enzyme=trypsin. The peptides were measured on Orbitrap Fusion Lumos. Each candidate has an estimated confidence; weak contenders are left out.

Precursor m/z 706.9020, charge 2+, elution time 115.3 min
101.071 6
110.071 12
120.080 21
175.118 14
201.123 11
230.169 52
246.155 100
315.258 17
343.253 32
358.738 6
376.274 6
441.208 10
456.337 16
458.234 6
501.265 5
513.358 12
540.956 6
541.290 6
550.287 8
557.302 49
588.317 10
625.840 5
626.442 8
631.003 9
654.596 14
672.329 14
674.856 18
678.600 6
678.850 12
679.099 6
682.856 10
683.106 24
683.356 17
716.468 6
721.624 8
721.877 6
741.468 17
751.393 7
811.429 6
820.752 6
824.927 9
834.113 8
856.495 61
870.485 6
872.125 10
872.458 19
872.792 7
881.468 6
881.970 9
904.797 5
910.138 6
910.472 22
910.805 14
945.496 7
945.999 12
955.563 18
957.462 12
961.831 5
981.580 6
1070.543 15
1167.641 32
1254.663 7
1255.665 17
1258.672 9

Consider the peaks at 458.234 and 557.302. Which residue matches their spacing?
It works out to 99.068, which fits valine (V) (residue mass 99.068).

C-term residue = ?
Arginine [R].

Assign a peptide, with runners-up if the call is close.
  [TMT6plex]-LIGIDDVPDAR - 99%

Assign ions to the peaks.
- 175.118: y1
- 230.169: intact tag
- 246.155: y2
- 315.258: a1
- 343.253: b1
- 441.208: y4-NH3
- 456.337: b2
- 458.234: y4
- 513.358: b3
- 557.302: y5
- 626.442: b4
- 672.329: y6
- 741.468: b5
- 856.495: b6
- 955.563: b7
- 957.462: y9
- 1070.543: y10
- 1167.641: b9

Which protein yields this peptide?
PID domain-containing protein (DAB2, A0ABI8A4X8), residues 54 to 64 (shared; other genes: 1).

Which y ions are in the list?
y1, y2, y4, y5, y6, y9 and y10.